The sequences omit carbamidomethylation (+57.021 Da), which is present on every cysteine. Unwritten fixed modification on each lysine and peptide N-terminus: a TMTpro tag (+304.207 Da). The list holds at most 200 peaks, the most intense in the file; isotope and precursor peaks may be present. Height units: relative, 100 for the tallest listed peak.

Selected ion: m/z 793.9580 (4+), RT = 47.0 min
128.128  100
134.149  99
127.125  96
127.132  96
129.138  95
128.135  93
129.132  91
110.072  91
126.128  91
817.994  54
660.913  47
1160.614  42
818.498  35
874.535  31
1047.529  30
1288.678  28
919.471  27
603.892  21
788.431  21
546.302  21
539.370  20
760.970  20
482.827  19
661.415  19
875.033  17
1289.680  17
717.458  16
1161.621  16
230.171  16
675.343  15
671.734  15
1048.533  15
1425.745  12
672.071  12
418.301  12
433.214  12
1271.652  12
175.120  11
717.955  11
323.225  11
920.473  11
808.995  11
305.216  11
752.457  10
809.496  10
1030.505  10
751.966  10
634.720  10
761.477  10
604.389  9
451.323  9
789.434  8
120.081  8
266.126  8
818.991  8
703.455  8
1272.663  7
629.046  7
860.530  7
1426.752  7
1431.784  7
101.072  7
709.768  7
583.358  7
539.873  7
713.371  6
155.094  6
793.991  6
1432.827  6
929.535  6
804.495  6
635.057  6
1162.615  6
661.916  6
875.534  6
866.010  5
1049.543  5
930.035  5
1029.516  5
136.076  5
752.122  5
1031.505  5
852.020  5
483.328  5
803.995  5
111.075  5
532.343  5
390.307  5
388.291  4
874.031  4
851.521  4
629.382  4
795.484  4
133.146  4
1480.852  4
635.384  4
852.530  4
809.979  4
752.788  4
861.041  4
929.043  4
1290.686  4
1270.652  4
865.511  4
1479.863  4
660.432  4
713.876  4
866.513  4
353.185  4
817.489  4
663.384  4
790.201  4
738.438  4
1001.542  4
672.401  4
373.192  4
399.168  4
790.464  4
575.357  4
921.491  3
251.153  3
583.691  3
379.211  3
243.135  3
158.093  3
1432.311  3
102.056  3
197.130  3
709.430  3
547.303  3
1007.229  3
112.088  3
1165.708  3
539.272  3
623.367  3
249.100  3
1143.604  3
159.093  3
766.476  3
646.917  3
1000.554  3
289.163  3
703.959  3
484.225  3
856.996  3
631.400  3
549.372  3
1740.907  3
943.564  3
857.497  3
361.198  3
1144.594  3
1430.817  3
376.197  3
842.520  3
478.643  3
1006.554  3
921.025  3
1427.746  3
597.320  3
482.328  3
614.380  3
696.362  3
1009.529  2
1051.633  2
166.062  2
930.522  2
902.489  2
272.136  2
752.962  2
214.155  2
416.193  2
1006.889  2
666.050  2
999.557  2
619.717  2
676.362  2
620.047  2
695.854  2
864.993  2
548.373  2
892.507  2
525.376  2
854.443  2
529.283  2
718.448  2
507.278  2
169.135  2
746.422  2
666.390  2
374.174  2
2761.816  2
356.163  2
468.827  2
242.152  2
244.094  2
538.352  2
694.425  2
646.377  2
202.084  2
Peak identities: {"128.13": "tag reporter", "134.15": "tag reporter", "127.13": "tag reporter", "127.13": "tag reporter", "129.14": "tag reporter", "128.14": "tag reporter", "129.13": "tag reporter", "110.07": "imm. H", "126.13": "tag reporter", "817.99": "b9(2+)", "660.91": "b6(2+)", "1160.61": "y10", "818.50": "b9(2+) M+1", "874.54": "b10(2+)", "1047.53": "y9", "1288.68": "y11", "919.47": "y8", "603.89": "b5(2+)", "788.43": "y7", "546.30": "y5", "539.37": "b4(2+)", "760.97": "b8(2+)", "482.83": "b3(2+)", "661.42": "b6(2+) M+1", "875.03": "b10(2+) M+1", "1289.68": "y11 M+1", "717.46": "b7(2+)", "1161.62": "y10 M+1", "675.34": "y6", "671.73": "b12(3+)", "1048.53": "y9 M+1", "1425.75": "y12", "672.07": "b12(3+) M+1", "418.30": "b1", "433.21": "y4", "1271.65": "y11-NH3", "175.12": "y1", "717.96": "b7(2+) M+1", "920.47": "y8 M+1", "809.00": "b9-H2O(2+)", "305.22": "whole tag", "752.46": "b8-NH3(2+)", "809.50": "b9-H2O(2+) M+1", "1030.51": "y9-NH3", "751.97": "b8-H2O(2+)", "761.48": "b8(2+) M+1", "604.39": "b5(2+) M+1", "789.43": "y7 M+1", "266.13": "int(HQ)", "1272.66": "y11-NH3 M+1", "629.05": "b11(3+)", "1426.75": "y12 M+1", "101.07": "imm. Q", "709.77": "b13(3+) M+1", "539.87": "b4(2+) M+1", "713.37": "y12(2+)", "1162.62": "y10 M+2", "661.92": "b6(2+) M+2", "875.53": "b10(2+) M+2", "1049.54": "y9 M+2", "1029.52": "y9-H2O", "752.12": "b14(3+)", "1031.51": "y9-NH3 M+1", "483.33": "b3(2+) M+1", "111.08": "imm. H M+1", "532.34": "b2", "390.31": "a1", "629.38": "b11(3+) M+1", "133.15": "tag reporter", "1290.69": "y11 M+2", "1270.65": "y11-H2O", "713.88": "y12(2+) M+1", "672.40": "b12(3+) M+2", "373.19": "int(LQM)", "251.15": "int(LH)", "379.21": "int(LHQ)", "243.14": "int(IE)", "158.09": "y1-NH3", "102.06": "imm. E", "709.43": "b13(3+)", "547.30": "y5 M+1", "112.09": "imm. R-NH3", "289.16": "y2", "376.20": "y3", "1427.75": "y12 M+2", "272.14": "y2-NH3", "752.96": "b8-NH3(2+) M+1", "214.16": "int(QL-CO)", "416.19": "y4-NH3", "374.17": "int(MLE)", "356.16": "int(MLE-H2O)", "242.15": "int(QL)", "244.09": "int(EN)", "202.08": "int(SN)"}
Ranking:
- INKIENISNLHQLQMLELGSNR [90%]
Modifications: only the fixed ones
Formula: C125[13C]14H236N36[15N]4O41S
Mass error: +10.9 ppm
Intensity explained: 82%
Bonds covered: 21 of 21
Protein match: Protein phosphatase 1 regulatory subunit 7 (Ppp1r7, Q3UM45)

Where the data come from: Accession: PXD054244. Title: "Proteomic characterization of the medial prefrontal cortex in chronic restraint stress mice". Organism of origin: Mus musculus. Chronic restraint stress was used to model depression in mice, and proteins of the medial prefrontal cortex were compared between stressed and control mice by TMT-labelled quantitative proteomics. Differential proteins were analysed for functional enrichment, pointing to synaptic function, autophagy and Wnt2b/beta-catenin signalling. Sample details: material: medial prefrontal cortex. Digestion of the proteins employed trypsin. Source instrument: Orbitrap Fusion Lumos.